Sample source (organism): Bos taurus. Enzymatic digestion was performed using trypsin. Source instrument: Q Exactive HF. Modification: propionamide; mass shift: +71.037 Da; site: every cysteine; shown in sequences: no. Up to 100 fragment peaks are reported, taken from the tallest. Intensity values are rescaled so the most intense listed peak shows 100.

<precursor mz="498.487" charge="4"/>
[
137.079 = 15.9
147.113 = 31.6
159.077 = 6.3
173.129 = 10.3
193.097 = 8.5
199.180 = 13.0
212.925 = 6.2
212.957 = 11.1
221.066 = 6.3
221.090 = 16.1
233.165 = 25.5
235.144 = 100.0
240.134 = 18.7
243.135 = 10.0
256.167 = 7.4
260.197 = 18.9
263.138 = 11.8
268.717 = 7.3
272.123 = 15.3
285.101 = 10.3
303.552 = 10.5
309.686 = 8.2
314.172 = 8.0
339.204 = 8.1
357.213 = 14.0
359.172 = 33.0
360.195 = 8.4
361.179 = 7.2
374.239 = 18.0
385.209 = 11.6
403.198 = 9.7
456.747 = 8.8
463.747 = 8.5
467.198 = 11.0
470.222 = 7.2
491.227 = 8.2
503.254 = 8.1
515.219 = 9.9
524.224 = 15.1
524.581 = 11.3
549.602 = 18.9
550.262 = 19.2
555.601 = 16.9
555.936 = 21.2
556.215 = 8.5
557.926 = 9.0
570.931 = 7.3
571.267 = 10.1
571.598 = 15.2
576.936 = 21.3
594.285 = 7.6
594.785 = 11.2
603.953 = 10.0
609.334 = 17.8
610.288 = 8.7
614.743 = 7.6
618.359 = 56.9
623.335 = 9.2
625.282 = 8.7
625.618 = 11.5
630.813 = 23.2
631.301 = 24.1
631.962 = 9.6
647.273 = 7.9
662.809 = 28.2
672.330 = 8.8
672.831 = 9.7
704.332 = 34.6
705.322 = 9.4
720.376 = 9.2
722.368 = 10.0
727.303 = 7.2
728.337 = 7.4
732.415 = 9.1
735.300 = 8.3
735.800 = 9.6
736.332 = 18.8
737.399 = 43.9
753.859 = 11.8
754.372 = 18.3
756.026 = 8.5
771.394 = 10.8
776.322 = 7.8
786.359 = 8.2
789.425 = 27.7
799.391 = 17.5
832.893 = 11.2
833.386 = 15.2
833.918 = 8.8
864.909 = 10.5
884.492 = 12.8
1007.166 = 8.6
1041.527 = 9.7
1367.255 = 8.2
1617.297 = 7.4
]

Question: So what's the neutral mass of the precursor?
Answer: Using (m/z − 1.00728) × 4, the mass is 1989.919 Da.

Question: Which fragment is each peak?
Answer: 147.113 is y1 | 260.197 is y2 | 374.239 is y3 | 618.359 is y5 | 309.686 is y5(2+) | 732.415 is y6 | 789.425 is y7 | 463.747 is y8(2+) | 594.285 is y10(2+) | 662.809 is y11(2+) | 736.332 is y12(2+) | 491.227 is y12(3+) | 557.926 is y14(3+) | 864.909 is y15(2+) | 576.936 is y15(3+) | 631.301 is y16(3+) | 263.138 is b2 | 357.213 is y3-NH3 | 630.813 is y11-CH4SO(2+) | 704.332 is y12-CH4SO(2+) | 403.198 is b4-H2O | 786.359 is b7-H2O | 467.198 is b8-H2O(2+) | 524.224 is b9-H2O(2+) | 727.303 is b13-NH3(2+) | 235.144 is a2 | 359.172 is internal-NPF

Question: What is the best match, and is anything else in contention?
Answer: VYGTVM(ox)HM(ox)NHGNPFNLK, probability 99%

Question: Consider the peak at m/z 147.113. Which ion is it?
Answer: The signal at m/z 147.113 corresponds to y1, namely the last residue (K), charge 1+.